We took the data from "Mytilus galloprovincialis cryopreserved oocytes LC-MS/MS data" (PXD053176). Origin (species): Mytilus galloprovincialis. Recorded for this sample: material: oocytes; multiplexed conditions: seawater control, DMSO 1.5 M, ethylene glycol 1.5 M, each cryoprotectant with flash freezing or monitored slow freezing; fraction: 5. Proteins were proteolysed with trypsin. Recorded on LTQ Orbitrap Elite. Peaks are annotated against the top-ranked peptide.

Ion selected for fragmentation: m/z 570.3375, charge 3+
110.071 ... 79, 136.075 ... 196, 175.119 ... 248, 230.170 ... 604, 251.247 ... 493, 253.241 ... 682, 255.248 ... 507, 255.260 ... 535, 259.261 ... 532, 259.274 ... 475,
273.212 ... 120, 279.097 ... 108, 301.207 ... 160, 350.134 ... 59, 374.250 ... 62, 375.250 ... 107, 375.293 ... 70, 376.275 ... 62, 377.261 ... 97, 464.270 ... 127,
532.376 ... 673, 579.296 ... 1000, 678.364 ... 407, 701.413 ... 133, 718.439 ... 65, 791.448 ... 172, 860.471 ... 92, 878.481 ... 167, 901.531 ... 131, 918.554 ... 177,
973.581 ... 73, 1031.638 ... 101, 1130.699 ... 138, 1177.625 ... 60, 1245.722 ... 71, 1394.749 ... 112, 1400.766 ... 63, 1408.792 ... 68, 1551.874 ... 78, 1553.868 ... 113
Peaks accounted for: 175.12 (y(1)); 532.38 (y(2)); 718.44 (y(4)); 918.55 (y(6)); 1031.64 (y(7)); 1130.70 (y(8)); 1245.72 (y(9)); 1408.79 (y(10)); 301.21 (b(1)); 464.27 (b(2)); 579.30 (b(3)); 678.36 (b(4)); 791.45 (b(5)); 878.48 (b(6)); 1177.63 (b(9)); 701.41 (y(4)-NH3); 901.53 (y(6)-NH3); 860.47 (b(6)-H2O); 273.21 (a(1)); 279.10 (int. YD); 136.08 (immonium Y); 230.17 (whole tag)
Likeliest peptide: [+229.1629]-AYDVLSIADK[+229.1629]R [0.99]
Formula: C71[13C]8H131N17[15N]2O22
Monoisotopic mass: 1707.9925 Da
Share of listed intensity explained: 54%
Neutral mass: 1707.991 Da